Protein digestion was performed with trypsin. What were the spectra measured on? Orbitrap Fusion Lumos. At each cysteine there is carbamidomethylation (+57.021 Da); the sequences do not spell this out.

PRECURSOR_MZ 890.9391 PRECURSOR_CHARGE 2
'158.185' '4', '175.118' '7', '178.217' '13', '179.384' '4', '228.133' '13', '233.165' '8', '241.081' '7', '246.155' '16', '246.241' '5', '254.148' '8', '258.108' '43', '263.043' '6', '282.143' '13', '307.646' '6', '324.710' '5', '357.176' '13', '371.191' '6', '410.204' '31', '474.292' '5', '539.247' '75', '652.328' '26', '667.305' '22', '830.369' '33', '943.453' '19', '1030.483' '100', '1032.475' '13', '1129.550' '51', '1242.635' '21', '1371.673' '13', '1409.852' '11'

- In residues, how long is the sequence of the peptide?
  Residue count: 15.

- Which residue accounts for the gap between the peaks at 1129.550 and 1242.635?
  The gap comes to 113.085. The residue that fits is leucine or isoleucine (L/I), residue mass 113.084.

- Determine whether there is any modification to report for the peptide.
  Yes, the peptide has cyclisation to pyroglutamate on the N-terminus.

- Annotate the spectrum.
  y1 +R = 175.12, y2 +A = 246.16, y5 +YEE = 667.31, y6 +Y = 830.37, y7 +L = 943.45, y8 +S = 1030.48, y9 +V = 1129.55, y10 +L = 1242.64, y11 +E = 1371.67, b3 +(pyro)-QAV = 282.14, b4 +Q = 410.20, b5 +E = 539.25, b6 +L = 652.33, a3 = 254.15, int VQ = 228.13, int QE = 258.11, int VQE = 357.18, int QEL = 371.19

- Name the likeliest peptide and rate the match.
  (pyro)-QAVQELVSLYYEEAR [0.99]

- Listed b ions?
  b3, b4, b5 and b6.

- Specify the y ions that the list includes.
  y1, y2, y5, y6, y7, y8, y9, y10 and y11.